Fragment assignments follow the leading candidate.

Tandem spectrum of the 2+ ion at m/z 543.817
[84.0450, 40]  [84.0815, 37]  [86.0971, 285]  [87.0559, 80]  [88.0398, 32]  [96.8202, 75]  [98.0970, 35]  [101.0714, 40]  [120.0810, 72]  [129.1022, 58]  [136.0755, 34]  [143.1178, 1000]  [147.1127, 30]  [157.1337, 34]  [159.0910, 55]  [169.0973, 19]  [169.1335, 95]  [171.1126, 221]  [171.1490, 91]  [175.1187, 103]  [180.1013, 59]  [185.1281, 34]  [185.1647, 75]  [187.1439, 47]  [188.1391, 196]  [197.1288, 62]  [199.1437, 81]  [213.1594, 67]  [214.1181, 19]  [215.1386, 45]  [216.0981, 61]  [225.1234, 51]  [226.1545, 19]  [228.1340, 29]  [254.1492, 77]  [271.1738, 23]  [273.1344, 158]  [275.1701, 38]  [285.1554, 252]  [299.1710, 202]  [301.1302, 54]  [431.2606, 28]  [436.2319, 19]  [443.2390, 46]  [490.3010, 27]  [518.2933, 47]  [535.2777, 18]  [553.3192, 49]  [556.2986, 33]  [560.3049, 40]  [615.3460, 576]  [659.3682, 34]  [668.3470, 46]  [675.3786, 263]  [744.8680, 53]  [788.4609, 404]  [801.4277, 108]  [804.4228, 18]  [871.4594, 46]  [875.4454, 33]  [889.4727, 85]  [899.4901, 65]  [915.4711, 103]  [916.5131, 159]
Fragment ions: {"y1 +R": 175.1187, "y4 +TLT": 490.3010, "y6 +GQ": 675.3786, "y7 +L": 788.4609, "y8 +Q": 916.5131, "b1 +[Carbamidomethyl]-L": 171.1126, "b2 +Q": 299.1710, "y8-NH3": 899.4901, "a1": 143.1178, "a2": 271.1738, "int. TL-CO": 187.1439, "int. TL-H2O": 197.1288, "int. TL": 215.1386, "imm(Q-NH3)": 84.0450, "imm(L/I)": 86.0971, "imm(Q)": 101.0714}
Leading candidate: [Carbamidomethyl]-LQLGQTLTR
Est. probability: 90%
Not ruled out: nothing close
Modifications: carbamidomethylation on the N-terminus; Elemental formula: C46H83N15O15; Calculated monoisotopic mass: 1085.6193 Da; Bonds covered: 5 of 8; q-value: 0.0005; Observed mass: 1085.619 Da; Order not shown by the fragments: G4-Q5, T6-T8

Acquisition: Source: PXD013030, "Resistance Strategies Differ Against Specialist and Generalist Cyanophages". Sample details: organism: Synechococcus; treatment: uninfected. Proteins were digested with trypsin. These are HCD spectra acquired on Q Exactive.